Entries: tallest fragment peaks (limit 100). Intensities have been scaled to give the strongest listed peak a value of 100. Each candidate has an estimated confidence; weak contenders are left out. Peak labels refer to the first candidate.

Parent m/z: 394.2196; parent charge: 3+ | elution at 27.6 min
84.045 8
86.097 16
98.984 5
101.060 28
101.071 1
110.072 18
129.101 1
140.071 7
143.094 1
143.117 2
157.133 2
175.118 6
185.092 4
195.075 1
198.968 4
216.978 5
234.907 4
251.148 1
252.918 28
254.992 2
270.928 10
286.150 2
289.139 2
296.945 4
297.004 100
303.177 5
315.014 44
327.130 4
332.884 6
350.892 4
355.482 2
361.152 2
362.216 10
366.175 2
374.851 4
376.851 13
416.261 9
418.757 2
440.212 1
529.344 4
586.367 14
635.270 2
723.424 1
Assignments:
y1 175.118
y2 303.177
y3 416.261
y4 529.344
y5 586.367
y6 723.424
y6²⁺ 362.216
y7²⁺ 418.757
y2-NH3 286.150
b3-H2O 327.130
b4-H2O 440.212
b5-H2O²⁺ 289.139
b6-NH3 635.270
a1 101.071
internal DLH 366.175
immonium Q-NH3 84.045
immonium L/I 86.097
immonium H 110.072
Hits:
#1 QTDLHGILQR, probability 99%
Molecular formula: C50H85N17O16
Bonds covered: 7 of 9
Order not shown by the fragments: Q1-D3

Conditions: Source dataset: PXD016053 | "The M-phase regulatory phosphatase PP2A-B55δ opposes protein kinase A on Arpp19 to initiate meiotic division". The sample was taken from Xenopus laevis. Cleaved with trypsin. Source instrument: Q Exactive Plus.